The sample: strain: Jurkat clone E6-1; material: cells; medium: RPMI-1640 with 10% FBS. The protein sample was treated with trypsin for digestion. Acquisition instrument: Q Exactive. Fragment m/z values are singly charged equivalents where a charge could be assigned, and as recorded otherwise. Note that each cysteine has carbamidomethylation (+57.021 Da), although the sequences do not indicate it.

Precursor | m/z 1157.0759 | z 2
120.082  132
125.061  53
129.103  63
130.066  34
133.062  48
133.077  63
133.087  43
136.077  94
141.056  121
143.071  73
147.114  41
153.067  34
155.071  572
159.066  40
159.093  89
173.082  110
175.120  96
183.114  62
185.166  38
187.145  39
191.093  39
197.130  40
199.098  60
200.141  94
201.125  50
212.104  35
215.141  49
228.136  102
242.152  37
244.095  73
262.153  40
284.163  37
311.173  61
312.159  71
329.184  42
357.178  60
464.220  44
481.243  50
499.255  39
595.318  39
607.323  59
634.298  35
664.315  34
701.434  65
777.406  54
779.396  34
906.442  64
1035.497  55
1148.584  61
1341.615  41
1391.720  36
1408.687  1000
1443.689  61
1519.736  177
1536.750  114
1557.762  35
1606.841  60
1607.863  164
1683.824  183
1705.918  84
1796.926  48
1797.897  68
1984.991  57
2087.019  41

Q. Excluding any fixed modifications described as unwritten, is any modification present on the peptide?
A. None to report.

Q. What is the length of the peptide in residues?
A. 19 amino acid residues.

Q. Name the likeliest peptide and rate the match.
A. {"QVTSTLFQPYIEEICESLR": "secure"}

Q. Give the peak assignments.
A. 175.120 y1+, 664.315 y5+, 906.442 y7+, 1035.497 y8+, 1148.584 y9+, 1408.687 y11+, 1683.824 y13+, 1796.926 y14+, 1984.991 y16+, 228.136 b2+, 329.184 b3+, 1536.750 b13+, 311.173 b3-H2O+, 312.159 b3-NH3+, 499.255 b5-H2O+, 1519.736 b13-NH3+, 200.141 a2+, 183.114 internal-VT-H2O, 187.145 internal-TL-CO, 197.130 internal-TL-H2O, 201.125 internal-VT, 215.141 internal-TL, 120.082 immonium F, 136.077 immonium Y

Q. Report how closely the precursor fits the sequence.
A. Compared with the calculated m/z (1157.0752), the error amounts to +0.6 ppm.

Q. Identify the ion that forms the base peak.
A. m/z 1408.687 is y11+: the last 11 residues (PYIEEICESLR), charge 1+.

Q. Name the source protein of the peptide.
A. G protein-coupled receptor kinase 3 (GRK3, P35626), residues 140 to 158.